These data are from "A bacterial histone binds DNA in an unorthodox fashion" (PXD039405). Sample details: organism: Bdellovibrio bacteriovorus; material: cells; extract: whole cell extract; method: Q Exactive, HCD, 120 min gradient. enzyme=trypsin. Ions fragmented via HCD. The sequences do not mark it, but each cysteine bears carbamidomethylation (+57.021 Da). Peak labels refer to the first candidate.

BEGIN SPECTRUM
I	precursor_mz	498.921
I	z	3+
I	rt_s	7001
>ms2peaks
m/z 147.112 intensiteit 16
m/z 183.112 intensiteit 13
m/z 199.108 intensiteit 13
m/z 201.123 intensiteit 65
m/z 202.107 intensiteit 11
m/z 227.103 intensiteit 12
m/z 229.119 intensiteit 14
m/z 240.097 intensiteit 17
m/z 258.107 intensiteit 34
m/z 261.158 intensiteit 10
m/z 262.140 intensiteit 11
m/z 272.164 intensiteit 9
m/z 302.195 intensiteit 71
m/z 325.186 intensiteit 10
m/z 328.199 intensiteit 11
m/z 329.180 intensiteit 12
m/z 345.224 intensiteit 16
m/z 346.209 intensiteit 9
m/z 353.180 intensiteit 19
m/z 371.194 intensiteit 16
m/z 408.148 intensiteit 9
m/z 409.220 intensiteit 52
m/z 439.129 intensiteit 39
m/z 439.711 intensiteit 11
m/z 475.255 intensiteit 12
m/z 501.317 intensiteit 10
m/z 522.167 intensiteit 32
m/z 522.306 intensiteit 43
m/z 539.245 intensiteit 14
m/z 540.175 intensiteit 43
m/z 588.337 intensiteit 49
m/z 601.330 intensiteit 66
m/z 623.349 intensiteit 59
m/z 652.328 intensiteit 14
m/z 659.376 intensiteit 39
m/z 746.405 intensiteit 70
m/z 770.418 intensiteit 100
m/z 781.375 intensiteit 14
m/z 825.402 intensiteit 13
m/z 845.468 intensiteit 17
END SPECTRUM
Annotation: y1 +K = 147.112; y2 +D = 262.140; y4 +NY = 539.245; y5 +I = 652.328; y6 +E = 781.375; y7++ +P = 439.711; b2 +EQ = 258.107; b3 +I = 371.194; b2-H2O = 240.097; b3-H2O = 353.180; b7-H2O = 825.402
Candidate: EQIVFPEINYDK
Confidence: 99%
Modifications: none
Calculated monoisotopic mass: 1493.7402 Da
Explained intensity: 16%
Protein match: Large ribosomal subunit protein uL5 (rplE, Q6MJ25)
Protein positions: 134-145
Protein's organism: Bdellovibrio bacteriovorus
Neutral mass: 1493.741 Da
Order taken from the database: E1-Q2, V4-F5, N9-Y10
Likely also present: CYDTIVSAIEQAK (3+, m/z 499.91): y3 = 346.209; b3 = 439.129; b4 = 540.175; y5 = 588.337; y7 = 746.405; y8 = 845.468